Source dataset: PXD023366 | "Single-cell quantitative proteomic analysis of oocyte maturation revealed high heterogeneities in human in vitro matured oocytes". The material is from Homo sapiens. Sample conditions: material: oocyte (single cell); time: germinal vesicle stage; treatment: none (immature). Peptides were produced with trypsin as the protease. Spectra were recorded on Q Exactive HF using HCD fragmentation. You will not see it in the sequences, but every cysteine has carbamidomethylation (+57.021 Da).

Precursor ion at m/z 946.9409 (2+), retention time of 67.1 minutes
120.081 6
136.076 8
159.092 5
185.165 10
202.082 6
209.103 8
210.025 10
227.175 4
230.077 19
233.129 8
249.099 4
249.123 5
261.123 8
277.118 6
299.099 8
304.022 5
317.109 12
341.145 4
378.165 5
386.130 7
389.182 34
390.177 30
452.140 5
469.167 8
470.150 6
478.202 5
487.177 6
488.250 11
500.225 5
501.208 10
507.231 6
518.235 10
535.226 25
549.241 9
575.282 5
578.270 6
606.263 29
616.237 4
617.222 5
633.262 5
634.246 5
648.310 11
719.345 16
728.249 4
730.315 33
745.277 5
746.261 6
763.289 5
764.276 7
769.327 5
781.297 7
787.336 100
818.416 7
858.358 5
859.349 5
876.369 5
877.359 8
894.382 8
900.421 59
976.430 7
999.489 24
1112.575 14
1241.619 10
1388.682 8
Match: DNSSTFELVLGPDQHAY (firm, 99%)
Chemical formula: C83H121N21O30 | Precursor mass error: +4.4 ppm | Cleavages seen: 12 of 16 | Organism: Homo sapiens | Neutral mass: 1891.867 Da | Specificity: one end was not made by the enzyme | Order not fixed by the main ion series: D1-N2, S4-T5, H15-Y17
Identified fragments: 120.081 (Imm-F), 136.076 (Imm-Y), 202.082 (a(2)), 209.103 (internal HA), 230.077 (b(2)), 249.123 (internal TF), 277.118 (internal FE), 299.099 (b(3)-18), 317.109 (b(3)), 341.145 (internal PDQ), 378.165 (internal TFE), 386.130 (b(4)-18), 390.177 (y(3)), 478.202 (internal PDQH), 487.177 (b(5)-18), 500.225 (y(4)-18), 501.208 (y(4)-17), 518.235 (y(4)), 549.241 (internal PDQHA), 616.237 (y(5)-17), 633.262 (y(5)), 634.246 (b(6)-18), 730.315 (y(6)), 763.289 (b(7)-18), 764.276 (b(7)-17), 769.327 (y(7)-18), 781.297 (b(7)), 787.336 (y(7)), 876.369 (b(8)-18), 877.359 (b(8)-17), 894.382 (b(8)), 900.421 (y(8)), 976.430 (b(9)-17), 999.489 (y(9)), 1112.575 (y(10)), 1241.619 (y(11)), 1388.682 (y(12))